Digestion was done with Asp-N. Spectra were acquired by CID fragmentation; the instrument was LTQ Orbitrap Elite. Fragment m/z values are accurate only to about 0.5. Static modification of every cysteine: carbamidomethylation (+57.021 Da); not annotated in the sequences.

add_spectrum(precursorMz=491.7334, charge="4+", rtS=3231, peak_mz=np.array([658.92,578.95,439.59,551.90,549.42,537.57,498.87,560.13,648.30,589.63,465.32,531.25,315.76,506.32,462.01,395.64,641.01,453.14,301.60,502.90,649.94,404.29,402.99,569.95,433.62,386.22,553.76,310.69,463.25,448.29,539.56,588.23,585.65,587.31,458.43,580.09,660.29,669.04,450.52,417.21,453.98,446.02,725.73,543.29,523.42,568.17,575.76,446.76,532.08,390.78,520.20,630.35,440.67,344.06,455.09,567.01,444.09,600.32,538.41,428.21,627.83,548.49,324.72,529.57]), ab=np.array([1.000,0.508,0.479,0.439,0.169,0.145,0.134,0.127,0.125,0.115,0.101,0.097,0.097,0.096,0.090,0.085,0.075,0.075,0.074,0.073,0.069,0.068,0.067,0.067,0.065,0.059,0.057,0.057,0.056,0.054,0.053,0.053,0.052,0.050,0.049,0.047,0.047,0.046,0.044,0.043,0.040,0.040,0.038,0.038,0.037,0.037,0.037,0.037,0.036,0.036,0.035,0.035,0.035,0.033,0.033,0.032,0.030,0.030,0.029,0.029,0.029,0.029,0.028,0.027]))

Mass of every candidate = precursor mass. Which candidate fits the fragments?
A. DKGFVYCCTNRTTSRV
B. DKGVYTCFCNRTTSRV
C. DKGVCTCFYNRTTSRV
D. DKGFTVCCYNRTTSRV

The answer is D. Count the b and y ions that match: 6 for A, 3 for B, 5 for C and 14 for D.

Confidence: very high, 99%
Assignments:
- 498.87: y8 2+
- 578.95: y9 2+
- 658.92: y10 2+
- 439.59: y10 3+
- 506.32: y12 3+
- 448.29: b4
- 549.42: b5
- 648.30: b6
- 531.25: b5-H2O
- 532.08: b5-H2O isotope